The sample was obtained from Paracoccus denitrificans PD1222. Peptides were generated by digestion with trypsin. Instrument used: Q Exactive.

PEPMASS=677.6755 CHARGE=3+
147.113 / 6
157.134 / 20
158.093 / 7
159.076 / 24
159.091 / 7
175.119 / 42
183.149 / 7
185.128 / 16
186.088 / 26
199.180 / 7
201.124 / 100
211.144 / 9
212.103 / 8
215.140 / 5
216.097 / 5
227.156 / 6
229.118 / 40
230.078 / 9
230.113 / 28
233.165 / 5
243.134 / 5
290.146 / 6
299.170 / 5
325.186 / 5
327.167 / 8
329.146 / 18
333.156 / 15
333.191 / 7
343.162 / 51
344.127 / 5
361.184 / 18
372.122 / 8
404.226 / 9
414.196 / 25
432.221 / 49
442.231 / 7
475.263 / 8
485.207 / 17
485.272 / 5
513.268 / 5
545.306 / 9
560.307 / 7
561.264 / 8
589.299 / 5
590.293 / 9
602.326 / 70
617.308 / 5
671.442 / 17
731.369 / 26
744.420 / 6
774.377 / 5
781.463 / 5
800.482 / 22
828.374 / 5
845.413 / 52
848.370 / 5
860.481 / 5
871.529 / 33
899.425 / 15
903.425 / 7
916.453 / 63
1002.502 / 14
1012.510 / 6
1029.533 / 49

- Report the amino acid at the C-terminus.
  Arginine, i.e. R.

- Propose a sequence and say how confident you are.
  DINAFLDNVLANEGLAADR - 99%

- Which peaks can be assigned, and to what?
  {"internal-LA-CO": 157.134, "y1-NH3": 158.093, "y1": 175.119, "internal-LA": 185.128, "internal-NA": 186.088, "a2": 201.124, "b2": 229.118, "internal-DN": 230.078, "y2": 290.146, "internal-INA": 299.170, "internal-DNV": 329.146, "internal-NAF": 333.156, "b3": 343.162, "y3": 361.184, "b4": 414.196, "y4": 432.221, "internal-LDNV": 442.231, "y5": 545.306, "b5": 561.264, "y6": 602.326, "y7": 731.369, "y8": 845.413, "y9-NH3": 899.425, "b8": 903.425, "y9": 916.453, "y10-NH3": 1012.510, "y10": 1029.533}